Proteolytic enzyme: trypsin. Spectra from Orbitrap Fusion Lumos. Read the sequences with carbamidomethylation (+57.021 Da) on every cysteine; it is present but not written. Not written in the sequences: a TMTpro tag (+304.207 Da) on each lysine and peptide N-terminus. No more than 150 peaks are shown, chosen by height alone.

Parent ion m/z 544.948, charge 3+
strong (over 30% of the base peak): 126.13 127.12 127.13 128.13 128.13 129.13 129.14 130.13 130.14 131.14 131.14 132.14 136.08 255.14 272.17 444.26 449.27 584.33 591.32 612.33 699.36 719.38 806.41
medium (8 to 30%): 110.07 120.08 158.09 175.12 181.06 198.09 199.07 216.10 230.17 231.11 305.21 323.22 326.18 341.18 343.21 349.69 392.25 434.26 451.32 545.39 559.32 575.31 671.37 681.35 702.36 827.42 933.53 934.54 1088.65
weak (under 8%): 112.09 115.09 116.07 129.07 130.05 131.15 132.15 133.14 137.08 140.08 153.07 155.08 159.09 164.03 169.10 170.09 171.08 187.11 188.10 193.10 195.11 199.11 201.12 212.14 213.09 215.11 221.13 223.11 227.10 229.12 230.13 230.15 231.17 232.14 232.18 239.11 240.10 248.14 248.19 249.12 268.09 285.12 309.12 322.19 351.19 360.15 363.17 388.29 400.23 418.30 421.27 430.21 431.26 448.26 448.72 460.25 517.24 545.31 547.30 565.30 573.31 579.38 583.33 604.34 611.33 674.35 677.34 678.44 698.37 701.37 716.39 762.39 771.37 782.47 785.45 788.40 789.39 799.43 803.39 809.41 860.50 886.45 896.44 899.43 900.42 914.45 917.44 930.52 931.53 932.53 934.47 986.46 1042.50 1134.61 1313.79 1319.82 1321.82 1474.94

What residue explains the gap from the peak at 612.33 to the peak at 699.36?
For a gap of 87.03, the match is serine (S), with residue mass 87.03.

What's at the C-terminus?
Arginine, written R.

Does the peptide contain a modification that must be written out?
The answer is no.

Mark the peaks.
y1 175.12; y2 272.17; y3 343.21; y4 444.26; y5 591.32; y6 719.38; y7 806.41; y8 934.47; b1 392.25; b2 449.27; b3 612.33; b4 699.36; b5 827.42; b6 914.45; b7 1042.50; y1-NH3 158.09; y2-NH3 255.14; y3-NH3 326.18; y5-H2O 573.31; y6-H2O 701.37; y6-NH3 702.36; y6-H2O++ 351.19; y7-H2O 788.40; y7-NH3 789.39; y8-NH3 917.44; b2-H2O 431.26; b4-H2O 681.35; b5-H2O 809.41; b6-H2O 896.44; a2 421.27; a3 584.33; a4 671.37; a5 799.43; a6 886.45; AP internal 169.10; SQ-CO internal 188.10; SQ-H2O internal 198.09; SQ internal 216.10; FT-CO internal 221.13; FT-H2O internal 231.11; FT internal 249.12; SQF internal 363.17; imm. R-NH3 112.09; imm. F 120.08; imm. Y 136.08; tag ion 305.21; reporter ion 126.13; reporter ion 127.12; reporter ion 127.13; reporter ion 128.13; reporter ion 128.13; reporter ion 129.13; reporter ion 129.14; reporter ion 130.13; reporter ion 130.14; reporter ion 131.14; reporter ion 131.14; reporter ion 131.15; reporter ion 132.14; reporter ion 132.15; reporter ion 133.14; imm. Y iso1 137.08

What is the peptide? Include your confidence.
SGYSQSQFTAPR, probability 99%

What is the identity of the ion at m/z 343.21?
m/z 343.21 is labelled y3, which refers to the last 3 residues (APR), charge 1+.

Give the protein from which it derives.
Caprin-1 (Caprin1, Q60865), residues 647 to 658.

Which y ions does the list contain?
y1, y2, y3, y4, y5, y6, y7 and y8.

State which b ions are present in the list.
b1, b2, b3, b4, b5, b6 and b7.